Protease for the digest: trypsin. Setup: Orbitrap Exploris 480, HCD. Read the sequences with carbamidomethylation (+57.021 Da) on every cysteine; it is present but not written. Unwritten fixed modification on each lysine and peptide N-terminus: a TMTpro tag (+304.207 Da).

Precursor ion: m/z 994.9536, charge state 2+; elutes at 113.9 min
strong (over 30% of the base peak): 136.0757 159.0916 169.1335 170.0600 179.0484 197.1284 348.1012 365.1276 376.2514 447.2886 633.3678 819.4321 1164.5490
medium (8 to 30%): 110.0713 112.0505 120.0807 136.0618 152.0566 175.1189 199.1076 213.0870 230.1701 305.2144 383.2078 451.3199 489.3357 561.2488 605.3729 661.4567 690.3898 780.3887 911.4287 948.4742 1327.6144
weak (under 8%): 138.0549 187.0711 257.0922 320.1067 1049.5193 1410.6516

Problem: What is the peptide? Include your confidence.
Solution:
1. AAWGEETDYTPVWC (prob. 0.99)

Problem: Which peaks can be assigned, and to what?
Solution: imm Y (136.08) | imm W (159.09) | internal-PV-CO (169.13) | y1 (179.05) | internal-GE (187.07) | internal-PV (197.13) | internal-TP (199.11) | cleaved tag (305.21) | y2 (365.13) | b1 (376.25) | internal-PVW (383.21) | b2 (447.29) | y4 (561.25) | a3 (605.37) | b3 (633.37) | b4 (690.39) | b5 (819.43) | b6 (948.47) | b7 (1049.52) | b8 (1164.55) | b9 (1327.61) | b10-H2O (1410.65)